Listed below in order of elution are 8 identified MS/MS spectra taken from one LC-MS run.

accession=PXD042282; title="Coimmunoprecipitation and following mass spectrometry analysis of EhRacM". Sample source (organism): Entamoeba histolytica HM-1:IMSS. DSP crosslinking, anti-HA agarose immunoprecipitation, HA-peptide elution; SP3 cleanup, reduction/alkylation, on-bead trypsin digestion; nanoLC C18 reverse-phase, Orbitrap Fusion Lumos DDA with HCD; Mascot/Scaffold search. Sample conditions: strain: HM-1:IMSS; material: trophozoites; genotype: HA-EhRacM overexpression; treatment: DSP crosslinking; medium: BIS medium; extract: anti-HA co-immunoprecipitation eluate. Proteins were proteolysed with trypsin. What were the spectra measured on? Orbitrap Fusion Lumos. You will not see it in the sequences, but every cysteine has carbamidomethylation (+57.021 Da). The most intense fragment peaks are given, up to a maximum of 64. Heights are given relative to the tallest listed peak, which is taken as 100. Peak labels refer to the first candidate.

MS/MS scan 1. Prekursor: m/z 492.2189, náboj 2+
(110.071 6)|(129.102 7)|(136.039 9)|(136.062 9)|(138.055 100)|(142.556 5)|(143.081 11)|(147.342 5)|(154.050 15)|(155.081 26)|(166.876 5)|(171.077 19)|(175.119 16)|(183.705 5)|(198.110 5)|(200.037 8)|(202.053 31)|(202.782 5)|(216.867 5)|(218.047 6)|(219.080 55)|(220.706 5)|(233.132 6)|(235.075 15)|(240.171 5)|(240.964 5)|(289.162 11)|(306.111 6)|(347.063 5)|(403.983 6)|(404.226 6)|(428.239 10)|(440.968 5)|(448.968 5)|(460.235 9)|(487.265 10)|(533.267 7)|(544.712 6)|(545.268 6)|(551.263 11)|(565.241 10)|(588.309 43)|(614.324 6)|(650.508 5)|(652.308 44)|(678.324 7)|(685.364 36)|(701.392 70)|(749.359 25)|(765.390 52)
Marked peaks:
b(2)-CH4SO: 171.077
y(1): 175.119
b(2): 235.075
y(2): 289.162
b(3): 306.111
y(4): 565.241
y(5)-CH4SO: 614.324
y(5): 678.324
y(6)-CH4SO: 685.364
y(6): 749.359
Best hit: SM(+15.99)ALM(+15.99)ENR
Match probability: 0.90
Elemental formula: C37H66N12O15S2
Share of listed intensity explained: 19%
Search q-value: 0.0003
Probably mixed in: AM(+15.99)ITM(+15.99)TQR/2 at m/z 492.24, with b(2) 219.080, y(3) 404.226, y(4) 551.263, y(5) 652.308, y(6) 765.390

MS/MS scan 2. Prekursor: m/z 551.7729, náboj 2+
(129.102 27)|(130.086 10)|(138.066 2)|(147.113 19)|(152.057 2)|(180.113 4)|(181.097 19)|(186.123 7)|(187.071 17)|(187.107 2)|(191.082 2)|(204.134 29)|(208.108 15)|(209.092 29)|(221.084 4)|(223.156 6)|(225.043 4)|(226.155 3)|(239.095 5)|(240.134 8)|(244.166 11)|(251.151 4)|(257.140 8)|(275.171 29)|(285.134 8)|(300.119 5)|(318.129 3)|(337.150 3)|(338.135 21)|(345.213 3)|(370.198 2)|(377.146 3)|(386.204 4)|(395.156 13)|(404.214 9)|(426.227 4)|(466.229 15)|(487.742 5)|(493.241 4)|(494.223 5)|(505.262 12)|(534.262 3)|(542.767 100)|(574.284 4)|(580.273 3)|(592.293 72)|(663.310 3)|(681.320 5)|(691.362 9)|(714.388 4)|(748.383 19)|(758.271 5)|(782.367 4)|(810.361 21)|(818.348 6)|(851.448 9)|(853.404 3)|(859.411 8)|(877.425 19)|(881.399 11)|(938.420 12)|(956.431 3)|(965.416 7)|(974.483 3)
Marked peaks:
y(1)-H2O: 129.102
y(1)-NH3: 130.086
y(1): 147.113
y(2)-H2O: 186.123
internal EG: 187.071
y(2)-NH3: 187.107
y(2): 204.134
b(2)-H2O: 208.108
b(2)-NH3: 209.092
y(3): 275.171
internal STE-H2O: 300.119
internal STE: 318.129
b(3)-H2O: 337.150
b(3)-NH3: 338.135
y(4)-H2O: 386.204
b(4)-NH3: 395.156
y(4): 404.214
y(10)++: 487.742
b(5)-H2O: 493.241
b(5)-NH3: 494.223
y(5): 505.262
prec-H2O++: 542.767
y(6)-H2O: 574.284
b(6)-H2O: 580.273
y(6): 592.293
b(7)-H2O: 681.320
y(7): 691.362
y(8): 748.383
b(8)-H2O: 810.361
y(9)-H2O: 859.411
y(9): 877.425
b(9)-H2O: 881.399
b(10)-H2O: 938.420
b(10): 956.431
y(10): 974.483
Best hit: QPEGVSTEAGK
Match probability: 0.99
Elemental formula: C45H75N13O19
Share of listed intensity explained: 77%
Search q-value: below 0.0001
Probably mixed in: HFNDEDTPK/2 at m/z 551.74, with y(2) 244.166, b(2) 285.134, y(3) 345.213, b(6) 758.271, y(7) 818.348, y(8) 965.416

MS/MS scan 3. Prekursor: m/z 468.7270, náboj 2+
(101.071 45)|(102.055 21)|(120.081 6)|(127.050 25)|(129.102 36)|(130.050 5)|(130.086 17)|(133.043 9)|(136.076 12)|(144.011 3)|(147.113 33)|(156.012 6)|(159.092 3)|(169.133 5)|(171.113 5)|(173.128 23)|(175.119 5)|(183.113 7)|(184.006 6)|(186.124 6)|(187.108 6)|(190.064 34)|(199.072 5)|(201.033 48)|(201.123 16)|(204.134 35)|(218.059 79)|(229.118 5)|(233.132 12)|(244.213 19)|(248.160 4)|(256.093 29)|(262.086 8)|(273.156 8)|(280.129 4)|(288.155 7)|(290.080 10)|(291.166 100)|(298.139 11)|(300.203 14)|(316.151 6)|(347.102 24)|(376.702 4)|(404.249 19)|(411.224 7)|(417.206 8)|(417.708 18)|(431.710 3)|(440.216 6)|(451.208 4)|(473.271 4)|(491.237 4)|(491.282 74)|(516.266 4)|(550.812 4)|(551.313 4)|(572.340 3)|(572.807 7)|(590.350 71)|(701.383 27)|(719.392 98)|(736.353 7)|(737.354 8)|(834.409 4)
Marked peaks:
imm. E: 102.055
y(1)-H2O: 129.102
y(1)-NH3: 130.086
imm. C(cam): 133.043
y(1): 147.113
internal SI-CO: 173.128
internal SI-H2O: 183.113
y(2)-H2O: 186.124
y(2)-NH3: 187.108
a(2): 190.064
internal SI: 201.123
y(2): 204.134
b(2): 218.059
internal EV: 229.118
internal CE-CO: 262.086
y(3)-H2O: 273.156
internal SIS: 288.155
internal CE: 290.080
y(3): 291.166
internal EVS-H2O: 298.139
internal EVS: 316.151
b(3): 347.102
y(4): 404.249
y(8)++: 440.216
y(5)-H2O: 473.271
y(5): 491.282
y(6)-H2O: 572.340
y(6): 590.350
y(7)-H2O: 701.383
y(7): 719.392
Best hit: GCEVSISGK
Match probability: 0.99
Elemental formula: C37H65N11O15S
Share of listed intensity explained: 70%
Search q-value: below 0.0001

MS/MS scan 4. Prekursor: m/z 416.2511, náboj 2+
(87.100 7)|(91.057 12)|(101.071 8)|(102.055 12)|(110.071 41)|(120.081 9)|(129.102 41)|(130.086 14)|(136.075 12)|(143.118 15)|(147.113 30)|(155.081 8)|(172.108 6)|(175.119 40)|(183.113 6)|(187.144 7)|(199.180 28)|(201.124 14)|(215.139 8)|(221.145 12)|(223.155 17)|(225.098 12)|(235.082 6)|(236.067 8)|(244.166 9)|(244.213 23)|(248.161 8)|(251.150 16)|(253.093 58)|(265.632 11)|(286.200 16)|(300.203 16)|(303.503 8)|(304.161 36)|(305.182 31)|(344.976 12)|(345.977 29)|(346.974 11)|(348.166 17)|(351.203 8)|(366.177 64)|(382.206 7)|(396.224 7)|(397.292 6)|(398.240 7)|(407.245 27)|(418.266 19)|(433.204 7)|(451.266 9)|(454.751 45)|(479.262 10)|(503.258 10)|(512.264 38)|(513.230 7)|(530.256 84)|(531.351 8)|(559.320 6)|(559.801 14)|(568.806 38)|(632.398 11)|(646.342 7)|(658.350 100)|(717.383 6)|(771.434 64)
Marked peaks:
a(1): 101.071
y(1)-H2O: 129.102
y(1)-NH3: 130.086
y(1): 147.113
a(2): 172.108
y(4)-NH3++: 201.124
y(2): 248.161
y(3): 305.182
b(4)-H2O: 396.224
prec-H2O++: 407.245
y(4): 418.266
y(5): 531.351
y(6): 632.398
Best hit: QATLIGTK
Match probability: 0.90
Elemental formula: C36H66N10O12
Share of listed intensity explained: 17%
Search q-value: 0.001
Probably mixed in: ILDHIKPEER/3 at m/z 417.24, with y(1) 175.119, y(2) 304.161, y(3) 433.204, b(4) 479.262, y(4) 530.256, y(5) 658.350, y(6) 771.434

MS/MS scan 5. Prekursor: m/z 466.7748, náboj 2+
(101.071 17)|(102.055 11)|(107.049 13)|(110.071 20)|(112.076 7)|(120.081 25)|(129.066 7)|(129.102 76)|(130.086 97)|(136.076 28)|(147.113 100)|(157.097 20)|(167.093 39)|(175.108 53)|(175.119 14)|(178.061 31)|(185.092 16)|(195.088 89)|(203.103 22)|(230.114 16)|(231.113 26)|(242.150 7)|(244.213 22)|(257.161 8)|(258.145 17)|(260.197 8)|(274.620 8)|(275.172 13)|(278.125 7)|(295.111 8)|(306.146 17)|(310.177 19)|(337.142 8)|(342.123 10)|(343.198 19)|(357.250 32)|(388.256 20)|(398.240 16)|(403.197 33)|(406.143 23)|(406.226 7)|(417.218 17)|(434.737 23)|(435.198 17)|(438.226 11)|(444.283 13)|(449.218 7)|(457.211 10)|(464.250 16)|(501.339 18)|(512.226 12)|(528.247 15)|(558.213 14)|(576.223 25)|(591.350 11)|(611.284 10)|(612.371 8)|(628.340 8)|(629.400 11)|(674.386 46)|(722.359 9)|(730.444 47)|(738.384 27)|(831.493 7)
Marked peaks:
imm. Q: 101.071
y(1)-H2O: 129.102
y(1)-NH3: 130.086
y(1): 147.113
a(2): 175.108
b(2)-H2O: 185.092
b(2): 203.103
y(2)-H2O: 257.161
y(2)-NH3: 258.145
y(2): 275.172
internal TQL: 343.198
y(3): 388.256
y(4): 501.339
y(5)-NH3: 612.371
y(5): 629.400
y(6): 730.444
y(7): 831.493
Best hit: TTTQLLQK
Match probability: 0.99
Elemental formula: C40H73N11O14
Share of listed intensity explained: 39%
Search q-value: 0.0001
Probably mixed in: GHM(+15.99)FSPLK/2 at m/z 466.74, with b(2) 195.088, y(2) 260.197, b(3) 342.123, y(3) 357.250, y(4) 444.283, b(5) 576.223, y(5) 591.350, y(6) 738.384

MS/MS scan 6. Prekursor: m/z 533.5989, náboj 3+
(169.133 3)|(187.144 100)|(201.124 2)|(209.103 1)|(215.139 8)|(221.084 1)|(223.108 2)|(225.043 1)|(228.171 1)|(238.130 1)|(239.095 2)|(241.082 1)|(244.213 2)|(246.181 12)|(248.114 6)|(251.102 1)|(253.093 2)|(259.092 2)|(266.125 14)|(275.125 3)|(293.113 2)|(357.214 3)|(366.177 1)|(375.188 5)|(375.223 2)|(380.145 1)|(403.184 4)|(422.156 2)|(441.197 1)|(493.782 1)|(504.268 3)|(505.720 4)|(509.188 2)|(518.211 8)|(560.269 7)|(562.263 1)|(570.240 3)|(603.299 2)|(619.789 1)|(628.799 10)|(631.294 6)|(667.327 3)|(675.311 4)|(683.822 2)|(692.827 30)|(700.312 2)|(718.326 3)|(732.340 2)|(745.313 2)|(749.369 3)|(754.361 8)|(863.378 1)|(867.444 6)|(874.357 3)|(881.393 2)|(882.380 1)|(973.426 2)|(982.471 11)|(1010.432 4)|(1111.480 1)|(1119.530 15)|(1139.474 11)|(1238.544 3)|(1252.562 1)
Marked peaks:
a(2): 187.144
internal IS: 201.124
internal AH: 209.103
b(2): 215.139
internal SY-CO: 223.108
y(2)-H2O: 228.171
internal EE-H2O: 241.082
y(2): 246.181
internal SY: 251.102
internal HD: 253.093
internal EE: 259.092
internal GAH: 266.125
internal HH: 275.125
internal YE: 293.113
y(3)-H2O: 357.214
internal HDI: 366.177
y(3): 375.223
internal SYE: 380.145
internal GAHH: 403.184
internal YEE: 422.156
y(4): 504.268
internal SYEE: 509.188
y(9)++: 560.269
y(10)-H2O++: 619.789
y(10)++: 628.799
y(5): 667.327
y(12)-H2O++: 683.822
y(12)++: 692.827
b(7): 732.340
y(13)++: 749.369
y(6): 754.361
y(7): 867.444
y(8): 982.471
y(9): 1119.530
Best hit: TIGAHHDISYEEVK
Match probability: 0.99
Elemental formula: C70H107N19O24
Share of listed intensity explained: 75%
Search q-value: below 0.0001

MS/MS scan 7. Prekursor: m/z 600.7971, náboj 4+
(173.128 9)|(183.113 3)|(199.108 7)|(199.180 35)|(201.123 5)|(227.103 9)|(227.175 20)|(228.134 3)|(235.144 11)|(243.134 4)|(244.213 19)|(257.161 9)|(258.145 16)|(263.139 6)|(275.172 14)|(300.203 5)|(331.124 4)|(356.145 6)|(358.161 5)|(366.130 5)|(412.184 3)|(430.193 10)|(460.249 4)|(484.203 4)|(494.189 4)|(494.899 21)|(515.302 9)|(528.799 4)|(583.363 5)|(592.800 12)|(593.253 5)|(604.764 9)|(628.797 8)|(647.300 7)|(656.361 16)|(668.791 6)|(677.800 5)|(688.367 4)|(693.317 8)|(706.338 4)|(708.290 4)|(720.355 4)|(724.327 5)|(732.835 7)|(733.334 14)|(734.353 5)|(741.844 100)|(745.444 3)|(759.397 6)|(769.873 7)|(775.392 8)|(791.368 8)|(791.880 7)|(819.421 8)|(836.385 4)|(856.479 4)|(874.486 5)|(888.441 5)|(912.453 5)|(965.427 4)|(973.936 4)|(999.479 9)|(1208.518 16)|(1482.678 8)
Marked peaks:
internal PE-CO: 199.108
a(2): 199.180
internal PE: 227.103
b(2): 227.175
internal VGA: 228.134
internal YV-CO: 235.144
y(2)-H2O: 257.161
y(2)-NH3: 258.145
internal YV: 263.139
y(2): 275.172
internal GASD: 331.124
internal PEE: 356.145
internal SDY: 366.130
internal PEEQ: 484.203
y(12)+++: 494.899
y(10)++: 628.797
y(5): 647.300
b(7): 656.361
y(11)++: 693.317
internal PEEQSH: 708.290
y(12)-H2O++: 732.835
y(12)-NH3++: 733.334
y(12)++: 741.844
y(6): 775.392
b(8): 819.421
y(7): 912.453
y(16)-NH3++: 965.427
y(16)++: 973.936
y(8): 999.479
y(12): 1482.678
Best hit: LIVGASDYVPEEQSHKEQDQK
Match probability: 0.99
Elemental formula: C103H162N28O38
Share of listed intensity explained: 64%
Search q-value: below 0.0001

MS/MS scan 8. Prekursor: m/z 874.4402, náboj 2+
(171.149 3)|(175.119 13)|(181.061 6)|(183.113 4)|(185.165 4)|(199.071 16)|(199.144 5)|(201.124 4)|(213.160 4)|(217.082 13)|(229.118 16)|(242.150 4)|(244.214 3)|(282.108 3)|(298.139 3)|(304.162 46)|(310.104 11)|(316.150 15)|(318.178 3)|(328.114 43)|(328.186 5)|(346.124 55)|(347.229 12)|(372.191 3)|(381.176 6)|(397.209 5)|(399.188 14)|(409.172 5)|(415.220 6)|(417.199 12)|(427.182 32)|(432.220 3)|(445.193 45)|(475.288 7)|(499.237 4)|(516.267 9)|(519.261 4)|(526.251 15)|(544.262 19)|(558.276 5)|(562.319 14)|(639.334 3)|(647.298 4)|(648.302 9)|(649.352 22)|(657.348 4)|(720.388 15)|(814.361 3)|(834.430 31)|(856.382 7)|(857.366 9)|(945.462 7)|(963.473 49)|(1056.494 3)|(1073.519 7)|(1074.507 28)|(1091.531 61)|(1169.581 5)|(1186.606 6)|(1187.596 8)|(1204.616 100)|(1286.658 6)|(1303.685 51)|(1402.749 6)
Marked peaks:
internal VV-CO: 171.149
internal SL-H2O: 183.113
internal VL-CO: 185.165
b(2)-H2O: 199.071
internal VV: 199.144
internal SL: 201.124
internal VL: 213.160
b(2): 217.082
internal EV: 229.118
internal LQ: 242.150
internal SEV-H2O: 298.139
internal SEV: 316.150
b(3)-H2O: 328.114
internal EVV: 328.186
b(3): 346.124
y(3): 347.229
internal SEVV: 415.220
a(4): 417.199
b(4)-H2O: 427.182
b(4): 445.193
y(4): 475.288
a(5): 516.267
b(5)-H2O: 526.251
b(5): 544.262
y(5): 562.319
b(6)-H2O: 639.334
y(6): 649.352
b(6): 657.348
y(7): 720.388
y(8): 834.430
y(9)-H2O: 945.462
y(9): 963.473
y(10)-H2O: 1073.519
y(10)-NH3: 1074.507
y(10): 1091.531
y(11)-H2O: 1186.606
y(11)-NH3: 1187.596
y(11): 1204.616
y(12)-NH3: 1286.658
y(12): 1303.685
y(13): 1402.749
Best hit: ESEVVLQENASSQSLK
Match probability: 0.99
Elemental formula: C72H122N20O30
Share of listed intensity explained: 81%
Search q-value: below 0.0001